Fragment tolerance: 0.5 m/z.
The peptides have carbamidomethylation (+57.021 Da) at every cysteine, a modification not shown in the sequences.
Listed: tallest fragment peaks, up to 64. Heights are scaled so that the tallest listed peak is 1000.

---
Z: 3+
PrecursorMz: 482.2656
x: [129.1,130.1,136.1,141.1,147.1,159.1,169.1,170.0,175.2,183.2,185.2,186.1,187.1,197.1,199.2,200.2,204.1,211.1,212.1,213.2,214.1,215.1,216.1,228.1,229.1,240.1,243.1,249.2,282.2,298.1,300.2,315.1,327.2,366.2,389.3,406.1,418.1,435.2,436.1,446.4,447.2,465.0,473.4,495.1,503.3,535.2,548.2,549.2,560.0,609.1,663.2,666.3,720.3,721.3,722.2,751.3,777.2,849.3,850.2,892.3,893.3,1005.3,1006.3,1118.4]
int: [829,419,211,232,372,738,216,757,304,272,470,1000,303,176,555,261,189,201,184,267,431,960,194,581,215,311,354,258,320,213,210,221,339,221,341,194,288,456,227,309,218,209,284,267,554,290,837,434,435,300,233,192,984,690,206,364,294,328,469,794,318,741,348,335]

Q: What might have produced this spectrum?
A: INVIIDNKECVK - 99%

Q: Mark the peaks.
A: y1-H2O at 129.1; y1 at 147.1; b2-NH3 at 211.1; b2 at 228.1; b3 at 327.2; y6++ at 389.3; y3 at 406.1; y8++ at 503.3; y4 at 535.2; y9++ at 560.0; y10++ at 609.1; y5 at 663.2; y11++ at 666.3; y6 at 777.2; y7 at 892.3; y7 13C at 893.3; y8 at 1005.3; y8 13C at 1006.3; y9 at 1118.4

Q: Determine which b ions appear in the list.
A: b2 and b3.